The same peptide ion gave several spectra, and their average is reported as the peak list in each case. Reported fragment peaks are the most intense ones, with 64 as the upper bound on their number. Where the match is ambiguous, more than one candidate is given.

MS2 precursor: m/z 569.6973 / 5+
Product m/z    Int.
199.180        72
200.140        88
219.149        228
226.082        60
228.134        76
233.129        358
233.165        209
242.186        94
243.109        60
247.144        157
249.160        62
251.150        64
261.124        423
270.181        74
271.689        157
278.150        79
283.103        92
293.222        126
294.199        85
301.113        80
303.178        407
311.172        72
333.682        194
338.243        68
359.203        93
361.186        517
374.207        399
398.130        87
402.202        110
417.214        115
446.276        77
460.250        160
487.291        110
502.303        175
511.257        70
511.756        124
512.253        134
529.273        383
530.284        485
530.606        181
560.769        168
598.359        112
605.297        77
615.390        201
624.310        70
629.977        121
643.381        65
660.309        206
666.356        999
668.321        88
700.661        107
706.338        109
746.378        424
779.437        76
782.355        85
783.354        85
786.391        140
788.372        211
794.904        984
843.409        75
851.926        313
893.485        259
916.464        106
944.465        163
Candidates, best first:
  IKPYLLNN(+0.98)GQNPPAREHLQMPEQR	85%
  IKPYLLN(+0.98)NGQNPPAREHLQMPEQR	15%
PTMs: deamidation on N8
Calculated mass: 2843.4501 Da
Share of listed intensity explained: 50%
Bonds covered: 13 of 23
Protein match: Succinate dehydrogenase iron-sulfur subunit (sdhB, P07014)
Protein's organism: Escherichia coli
Interpreted peaks (first sequence): 200.140 (internal LN-CO), 228.134 (internal LN), 233.129 (internal PY-CO), 242.186 (b2), 243.109 (internal QN), 251.150 (internal HL), 261.124 (internal PY), 301.113 (internal N(+0.98)GQ), 303.178 (y2), 374.207 (internal PYL), 487.291 (internal PYLL), 502.303 (b4), 511.257 (y4-H2O), 529.273 (y4), 598.359 (b5-NH3), 615.390 (b5), 629.977 (y16+++), 660.309 (y5), 668.321 (y17+++), 706.338 (y18+++), 746.378 (y12++), 786.391 (y13-NH3++), 788.372 (y6), 794.904 (y13++), 843.409 (y14-NH3++), 851.926 (y14++), 944.465 (y16++)

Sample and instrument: Organism of origin: Escherichia coli. Precursors were fragmented using HCD.